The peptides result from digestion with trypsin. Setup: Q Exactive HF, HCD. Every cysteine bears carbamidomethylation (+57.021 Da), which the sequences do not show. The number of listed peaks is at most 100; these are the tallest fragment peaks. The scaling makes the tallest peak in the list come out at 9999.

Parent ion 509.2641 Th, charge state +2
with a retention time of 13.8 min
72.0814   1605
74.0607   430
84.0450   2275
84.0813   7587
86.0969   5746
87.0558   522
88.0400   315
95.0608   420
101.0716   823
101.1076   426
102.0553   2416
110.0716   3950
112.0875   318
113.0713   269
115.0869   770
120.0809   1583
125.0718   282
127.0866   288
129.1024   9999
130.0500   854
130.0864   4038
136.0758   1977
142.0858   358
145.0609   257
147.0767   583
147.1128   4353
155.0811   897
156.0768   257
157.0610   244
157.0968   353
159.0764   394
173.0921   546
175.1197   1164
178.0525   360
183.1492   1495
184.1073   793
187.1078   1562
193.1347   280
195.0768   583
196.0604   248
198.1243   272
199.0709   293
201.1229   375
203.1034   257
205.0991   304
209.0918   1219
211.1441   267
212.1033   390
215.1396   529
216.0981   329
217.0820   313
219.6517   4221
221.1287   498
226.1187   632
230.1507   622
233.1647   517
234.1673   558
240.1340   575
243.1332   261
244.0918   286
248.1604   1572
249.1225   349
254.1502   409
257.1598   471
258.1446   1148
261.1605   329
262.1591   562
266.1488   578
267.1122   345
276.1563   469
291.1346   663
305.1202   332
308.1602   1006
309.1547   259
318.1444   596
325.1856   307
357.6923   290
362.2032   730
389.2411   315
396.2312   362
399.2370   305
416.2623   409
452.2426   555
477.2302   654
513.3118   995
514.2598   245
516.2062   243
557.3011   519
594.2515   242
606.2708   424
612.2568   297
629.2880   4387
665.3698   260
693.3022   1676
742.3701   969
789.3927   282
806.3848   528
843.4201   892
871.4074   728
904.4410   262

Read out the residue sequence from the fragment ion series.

For the precursor at m/z 509.2641 in charge state 2+, the neutral mass is 1016.514 Da.

Here is the y series, read from the C-terminus and starting from water plus a proton (19.018):
y1 147.1128: +128.0950 = K
y2 276.1563: +129.0435 = E
y3 389.2411: +113.0848 = L/I
y 904.4410: +515.1999 = residues not identified by this step
From the last y ion to the whole peptide (MH+): 113.08 = L/I

From the N-terminus, the b series, with one proton (1.007) as its origin:
b2 243.1332: +242.1259 = tentatively E + L/I, or K + N, order unknown
b3 399.2370: +156.1038 = R
b4 514.2598: +115.0228 = D
b5 629.2880: +115.0282 = D
b6 742.3701: +113.0821 = L/I
b7 871.4074: +129.0373 = E
From the end of the b ladder to the whole peptide (MH+, less water): 128.10 = K

From b 243.1332, y 904.4410 and the neutral mass: 129.05 = E

The assignment is LERDDLEK, and calculation gives its mass as 1016.514 Da. The mass differences alone cannot distinguish L from I.

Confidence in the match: firm, 99%
Ion assignments:
  147.1128 y1
  276.1563 y2
  389.2411 y3
  904.4410 y7
  243.1332 b2
  399.2370 b3
  514.2598 b4
  629.2880 b5
  742.3701 b6
  871.4074 b7
  129.1024 y1-H2O
  130.0864 y1-NH3
  258.1446 y2-H2O
  249.1225 b4-NH3^2+
  612.2568 b5-NH3
  215.1396 a2
  843.4201 a7
  516.2062 internal ERDD
  84.0450 imm E-H2O
  84.0813 imm K-NH3
  86.0969 imm L/I
  88.0400 imm D
  101.1076 imm K
  102.0553 imm E
  112.0875 imm R-NH3